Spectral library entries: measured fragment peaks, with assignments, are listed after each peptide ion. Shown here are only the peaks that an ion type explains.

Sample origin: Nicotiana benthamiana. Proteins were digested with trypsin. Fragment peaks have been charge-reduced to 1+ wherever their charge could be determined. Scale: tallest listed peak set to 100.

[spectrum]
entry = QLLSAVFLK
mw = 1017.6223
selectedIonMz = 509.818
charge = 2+
m/z (Th)  I         assignment
-----------------------------
101.071   8         a1
120.081   100       F immonium
129.102   21        y1-H2O
130.086   12        y1-NH3
147.113   29        y1
214.155   22        a2
224.139   11        b2-H2O
225.123   7         b2-NH3
242.149   8         b2
260.197   12        y2
405.213   6         SAVF internal
407.265   13        y3
506.334   11        y4
577.370   17        y5
594.359   13        b6-H2O
664.403   50        y6
741.428   16        b7-H2O
759.433   6         b7
777.486   42        y7
Certainty: 0.99

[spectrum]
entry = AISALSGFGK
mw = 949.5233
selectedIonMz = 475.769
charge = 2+
m/z (Th)  I         assignment
-----------------------------
120.081   17        F immonium
129.102   13        y1-H2O
130.086   5         y1-NH3
147.113   8         y1
157.133   71        a2
185.128   23        b2
254.149   4         b3-H2O
258.145   5         LSG internal
272.159   4         b3
325.186   3         b4-H2O
478.229   4         y5-NH3
495.256   7         y5
608.343   13        y6
679.377   14        y7
766.408   100       y8
Certainty: 0.99

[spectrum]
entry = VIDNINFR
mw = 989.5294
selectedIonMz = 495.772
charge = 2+
m/z (Th)  I         assignment
-----------------------------
120.081   7         F immonium
158.092   2         y1-NH3
175.119   12        y1
185.165   53        a2
213.160   10        b2
322.187   2         y2
328.186   2         b3
418.220   28        y3-H2O
436.230   9         y3
531.303   17        y4-H2O
549.314   5         y4
663.356   24        y5
761.358   6         y6-NH3
778.383   100       y6
891.467   18        y7
Certainty: 0.99